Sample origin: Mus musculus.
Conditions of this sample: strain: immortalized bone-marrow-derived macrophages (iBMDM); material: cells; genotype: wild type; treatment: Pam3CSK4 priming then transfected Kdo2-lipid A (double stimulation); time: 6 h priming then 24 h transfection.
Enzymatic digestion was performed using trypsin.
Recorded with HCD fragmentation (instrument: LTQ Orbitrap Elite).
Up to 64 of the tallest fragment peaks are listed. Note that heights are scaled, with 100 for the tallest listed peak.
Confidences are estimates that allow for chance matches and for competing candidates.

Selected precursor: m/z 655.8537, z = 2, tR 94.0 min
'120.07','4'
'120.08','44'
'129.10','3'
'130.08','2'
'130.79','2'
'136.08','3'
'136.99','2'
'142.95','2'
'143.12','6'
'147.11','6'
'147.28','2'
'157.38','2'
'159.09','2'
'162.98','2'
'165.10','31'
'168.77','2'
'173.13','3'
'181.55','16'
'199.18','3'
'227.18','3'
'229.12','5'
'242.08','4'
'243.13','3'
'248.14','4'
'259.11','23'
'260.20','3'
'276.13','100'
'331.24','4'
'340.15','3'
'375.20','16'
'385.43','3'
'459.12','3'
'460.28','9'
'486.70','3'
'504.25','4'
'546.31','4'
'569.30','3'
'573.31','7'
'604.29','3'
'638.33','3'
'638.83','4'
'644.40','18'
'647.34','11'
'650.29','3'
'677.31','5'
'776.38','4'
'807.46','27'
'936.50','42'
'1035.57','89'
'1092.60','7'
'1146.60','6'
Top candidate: FQVEYAIEAIK, probability 99%
Mods: none | Elemental formula: C62H95N13O18 | Explained intensity: 75% | Protein: Proteasome subunit alpha type-5 (Psma5, Q9Z2U1) | Species: Mus musculus | Measured neutral mass: 1309.693 Da | Termini: one end was not made by the enzyme | Residues whose order the peaks leave open: F1-Q2, A6-I7
Fragment ions:
| m/z | ion |
|---|---|
| 276.13 | b2 |
| 1035.57 | y9 |
| 120.08 | immonium F |
| 936.50 | y8 |
| 807.46 | y7 |
| 259.11 | b2-NH3 |
| 644.40 | y6 |
| 375.20 | b3 |
| 647.34 | p-NH3^2 |
| 460.28 | y4 |
| 573.31 | y10-H2O^2 |
| 147.11 | y1 |
| 229.12 | internal VE |
| 248.14 | a2 |
| 331.24 | y3 |
| 504.25 | b4 |
| 260.20 | y2 |
| 136.08 | immonium Y |
| 243.13 | internal IE |
| 129.10 | y1-H2O |
| 130.08 | y1-NH3 |